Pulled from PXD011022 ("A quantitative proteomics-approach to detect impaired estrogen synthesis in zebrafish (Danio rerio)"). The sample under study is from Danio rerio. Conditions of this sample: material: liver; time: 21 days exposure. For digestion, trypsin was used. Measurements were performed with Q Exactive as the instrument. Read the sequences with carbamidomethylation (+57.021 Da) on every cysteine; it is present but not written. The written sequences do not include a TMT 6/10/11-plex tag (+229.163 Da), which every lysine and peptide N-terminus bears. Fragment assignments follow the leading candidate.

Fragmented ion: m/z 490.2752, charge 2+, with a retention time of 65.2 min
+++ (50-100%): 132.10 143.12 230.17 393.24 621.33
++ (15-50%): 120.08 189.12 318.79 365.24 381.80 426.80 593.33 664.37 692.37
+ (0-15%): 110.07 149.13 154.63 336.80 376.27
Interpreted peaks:
  132.10 y1
  189.12 y2
  230.17 tag ion
  365.24 a1
  393.24 b1
  593.33 a3
  621.33 b3
  664.37 a4
  692.37 b4
Top candidate: YPMAVGL, probability 0.99
Formula: C43[13C]4H75N8[15N]O11S | Theoretical neutral mass: 978.5411 Da | Mass error: -5.4 ppm | Cleavages seen: 5 of 6 | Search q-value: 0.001 | Protein match: Large ribosomal subunit protein eL36 (rpl36, Q6Q415) | Protein positions: 5-11 | Neutral mass: 978.536 Da | Termini: one end was not made by the enzyme | Order not fixed by the main ion series: P2-M3